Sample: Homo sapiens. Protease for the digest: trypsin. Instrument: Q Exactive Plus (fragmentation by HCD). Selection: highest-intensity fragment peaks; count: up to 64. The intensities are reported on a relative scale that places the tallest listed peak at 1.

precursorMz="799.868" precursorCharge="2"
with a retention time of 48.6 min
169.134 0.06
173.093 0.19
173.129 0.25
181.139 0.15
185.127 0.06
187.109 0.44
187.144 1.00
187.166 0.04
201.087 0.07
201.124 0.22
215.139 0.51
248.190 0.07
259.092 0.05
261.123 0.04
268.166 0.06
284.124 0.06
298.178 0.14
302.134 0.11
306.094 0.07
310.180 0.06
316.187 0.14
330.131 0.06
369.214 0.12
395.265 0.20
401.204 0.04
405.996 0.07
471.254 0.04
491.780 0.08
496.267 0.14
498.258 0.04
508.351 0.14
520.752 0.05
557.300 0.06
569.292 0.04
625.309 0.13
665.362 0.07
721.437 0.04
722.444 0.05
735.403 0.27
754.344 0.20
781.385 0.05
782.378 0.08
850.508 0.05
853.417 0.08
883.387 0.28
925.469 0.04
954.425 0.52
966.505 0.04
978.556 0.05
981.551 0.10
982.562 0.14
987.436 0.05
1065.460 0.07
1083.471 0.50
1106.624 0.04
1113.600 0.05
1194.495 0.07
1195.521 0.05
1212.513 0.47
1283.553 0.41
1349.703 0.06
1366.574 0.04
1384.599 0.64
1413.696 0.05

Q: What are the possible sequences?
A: TLTAEEAEEEWER(+6)
Certainty: 99%

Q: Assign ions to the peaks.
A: {"181.139": "y1", "310.180": "y2", "496.267": "y3", "625.309": "y4", "754.344": "y5", "883.387": "y6", "954.425": "y7", "1083.471": "y8", "1212.513": "y9", "1283.553": "y10", "1384.599": "y11", "215.139": "b2", "316.187": "b3", "1065.460": "y8-H2O", "1194.495": "y9-H2O", "1366.574": "y11-H2O", "298.178": "b3-H2O", "369.214": "b4-H2O", "498.258": "b5-H2O", "187.144": "a2", "173.093": "TA internal", "201.087": "AE internal", "259.092": "EE internal", "284.124": "TAE-H2O internal", "302.134": "TAE internal", "330.131": "AEE internal"}

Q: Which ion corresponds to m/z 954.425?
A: Peak m/z 954.425 -> y7: the last 7 residues (AEEEWER), charge 1+.

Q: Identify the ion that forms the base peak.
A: For m/z 187.144, the assignment is a2: the first 2 residues (TL), charge 1+, minus CO.

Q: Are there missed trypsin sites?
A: Missed cleavages: none.